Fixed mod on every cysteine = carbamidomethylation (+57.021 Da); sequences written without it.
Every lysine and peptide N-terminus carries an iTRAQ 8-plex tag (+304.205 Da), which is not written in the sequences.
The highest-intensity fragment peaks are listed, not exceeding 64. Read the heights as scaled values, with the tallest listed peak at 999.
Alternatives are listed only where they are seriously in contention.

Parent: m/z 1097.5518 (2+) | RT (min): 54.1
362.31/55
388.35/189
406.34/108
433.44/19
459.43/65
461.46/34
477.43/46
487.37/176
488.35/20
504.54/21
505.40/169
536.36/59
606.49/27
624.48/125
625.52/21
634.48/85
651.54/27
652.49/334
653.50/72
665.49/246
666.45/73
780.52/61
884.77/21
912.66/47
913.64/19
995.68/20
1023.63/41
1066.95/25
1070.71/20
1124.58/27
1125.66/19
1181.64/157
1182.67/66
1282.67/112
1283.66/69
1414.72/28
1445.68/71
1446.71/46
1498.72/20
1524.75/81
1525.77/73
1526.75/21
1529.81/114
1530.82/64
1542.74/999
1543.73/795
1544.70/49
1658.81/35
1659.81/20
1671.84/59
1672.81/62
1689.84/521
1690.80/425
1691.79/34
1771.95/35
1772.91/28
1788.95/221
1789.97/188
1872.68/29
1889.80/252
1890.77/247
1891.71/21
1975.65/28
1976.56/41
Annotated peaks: y13 at 1542.74 | y13 13C at 1543.73 | y14 at 1689.84 | y14 13C at 1690.80 | b3 at 652.49 | y5 at 665.49 | y15 at 1788.95 | y15 13C at 1789.97 | b2-H2O at 487.37 | b2 at 505.40 | y10 at 1181.64 | a3 at 624.48 | b11 at 1529.81 | y11 at 1282.67 | b1 at 406.34 | b3-H2O at 634.48 | y13-H2O at 1524.75 | y5 13C at 666.45 | b3 13C at 653.50 | y12 at 1445.68 | y11 13C at 1283.66 | y10 13C at 1182.67 | b11 13C at 1530.82 | y6 at 780.52 | y4 at 536.36 | y14-H2O at 1671.84 | b5 at 912.66 | a2 at 477.43 | y12 13C at 1446.71 | y8 at 1023.63 | b13 at 1771.95 | b12 at 1658.81 | b10 at 1414.72 | b13 13C at 1772.91 | y9 at 1124.58 | b7 at 1070.71 | b6-H2O at 995.68 | b12 13C at 1659.81 | b5 13C at 913.64 | y9 13C at 1125.66
Best hit: TVFPYTGTNEDELTFR
Confidence: very strong, 99%
Calculated monoisotopic mass: 2193.0897 Da | Cleavages seen: 12 of 15 | From protein: CD2-associated protein (Cd2ap, F1LRS8) | Location: 276-291 | Precursor neutral mass: 2193.089 Da

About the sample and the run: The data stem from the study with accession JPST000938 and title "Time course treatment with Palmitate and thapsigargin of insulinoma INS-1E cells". The specimen is from Rattus rattus. Digest: trypsin. Spectra were acquired by CID fragmentation; the instrument was LTQ Orbitrap Velos. Expect fragment mass errors of up to 0.5 m/z.